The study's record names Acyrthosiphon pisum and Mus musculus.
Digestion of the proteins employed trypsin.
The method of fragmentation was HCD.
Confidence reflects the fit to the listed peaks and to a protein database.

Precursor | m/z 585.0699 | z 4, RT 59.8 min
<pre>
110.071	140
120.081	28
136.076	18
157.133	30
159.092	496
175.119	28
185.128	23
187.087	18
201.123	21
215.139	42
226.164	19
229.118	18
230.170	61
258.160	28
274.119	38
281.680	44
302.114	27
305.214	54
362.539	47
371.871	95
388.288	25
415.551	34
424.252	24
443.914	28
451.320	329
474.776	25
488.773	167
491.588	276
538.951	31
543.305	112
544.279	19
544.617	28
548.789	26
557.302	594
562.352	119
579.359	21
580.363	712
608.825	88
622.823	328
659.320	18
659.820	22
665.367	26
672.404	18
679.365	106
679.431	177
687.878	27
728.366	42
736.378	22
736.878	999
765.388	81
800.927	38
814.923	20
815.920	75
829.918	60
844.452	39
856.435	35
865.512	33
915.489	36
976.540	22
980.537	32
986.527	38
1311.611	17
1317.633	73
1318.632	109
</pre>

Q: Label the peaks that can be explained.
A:
ion	m/z
y1	451.320
y1++	226.164
y2	580.363
y3	679.431
y4	865.512
y5	980.537
b4++	424.252
b5	976.540
b5++	488.773
b6++	557.302
b6+++	371.871
b7++	622.823
b7+++	415.551
b8++	679.365
b9++	736.878
b9+++	491.588
b10++	829.918
y2-H2O	562.352
y2-H2O++	281.680
b6-NH3++	548.789
b9-NH3++	728.366
internal ID-CO	201.123
internal ID	229.118
internal DW-CO	274.119
internal DW	302.114
H immonium	110.071
W immonium	159.092
whole tag	305.214

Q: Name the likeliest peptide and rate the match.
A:
1. RK[TMTpro]EEEHMIDWVEK[TMTpro] [high, 99%]

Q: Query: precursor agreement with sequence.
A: Theoretical m/z 585.0684; mass error +2.6 ppm.

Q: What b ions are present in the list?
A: b4, b5, b6, b7, b8, b9 and b10.